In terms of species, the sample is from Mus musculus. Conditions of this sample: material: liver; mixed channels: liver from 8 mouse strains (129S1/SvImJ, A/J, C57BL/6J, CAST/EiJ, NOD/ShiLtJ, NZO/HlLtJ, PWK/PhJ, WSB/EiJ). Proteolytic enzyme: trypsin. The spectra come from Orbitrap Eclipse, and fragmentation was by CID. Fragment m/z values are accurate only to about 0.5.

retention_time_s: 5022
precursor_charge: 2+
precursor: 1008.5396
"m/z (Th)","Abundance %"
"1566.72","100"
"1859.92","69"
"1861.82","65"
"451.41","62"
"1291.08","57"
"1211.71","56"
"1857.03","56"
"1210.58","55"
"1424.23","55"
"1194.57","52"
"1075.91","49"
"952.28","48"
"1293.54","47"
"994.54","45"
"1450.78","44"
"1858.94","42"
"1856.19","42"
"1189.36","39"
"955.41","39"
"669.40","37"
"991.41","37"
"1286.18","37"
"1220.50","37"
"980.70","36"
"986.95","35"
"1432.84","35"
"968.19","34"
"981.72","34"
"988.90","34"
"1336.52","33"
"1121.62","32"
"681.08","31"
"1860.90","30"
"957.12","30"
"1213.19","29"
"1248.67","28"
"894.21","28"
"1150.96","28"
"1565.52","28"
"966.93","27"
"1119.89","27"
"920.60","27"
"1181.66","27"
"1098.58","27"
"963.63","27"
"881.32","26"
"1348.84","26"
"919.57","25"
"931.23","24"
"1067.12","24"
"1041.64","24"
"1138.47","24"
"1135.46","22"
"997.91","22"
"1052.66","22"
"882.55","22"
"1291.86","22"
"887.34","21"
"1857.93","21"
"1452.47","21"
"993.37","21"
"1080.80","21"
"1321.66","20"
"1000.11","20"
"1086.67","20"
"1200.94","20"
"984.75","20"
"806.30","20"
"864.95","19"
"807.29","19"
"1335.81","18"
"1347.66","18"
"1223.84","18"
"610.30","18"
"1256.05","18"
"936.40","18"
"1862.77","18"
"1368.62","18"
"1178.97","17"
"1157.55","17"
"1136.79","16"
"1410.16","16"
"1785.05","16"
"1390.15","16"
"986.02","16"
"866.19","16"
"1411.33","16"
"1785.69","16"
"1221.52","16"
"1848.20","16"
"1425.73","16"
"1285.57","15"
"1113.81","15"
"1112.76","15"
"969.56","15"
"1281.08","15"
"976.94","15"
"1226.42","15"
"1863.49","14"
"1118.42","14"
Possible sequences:
1. (+304.21)-GTFASLSELHCDK(+304.21) - 0.90
Modified residues: a TMTpro tag on the N-terminus and a TMTpro tag on K13 | Calculated mass: 2015.0643 Da | Matched intensity: 13% | Bonds covered: 9 of 12 | Neutral mass: 2015.065 Da
Assignments: y(1)+ (451.41); y(3)+ (669.40); y(4)+ (806.30); y(5)+ (919.57); y(7)+ (1135.46); y(8)+ (1248.67); y(9)+ (1335.81); b(3)+ (610.30); b(9)+ (1210.58); b(10)+ (1347.66); b(11)+ (1450.78); b(11)-H2O+ (1432.84)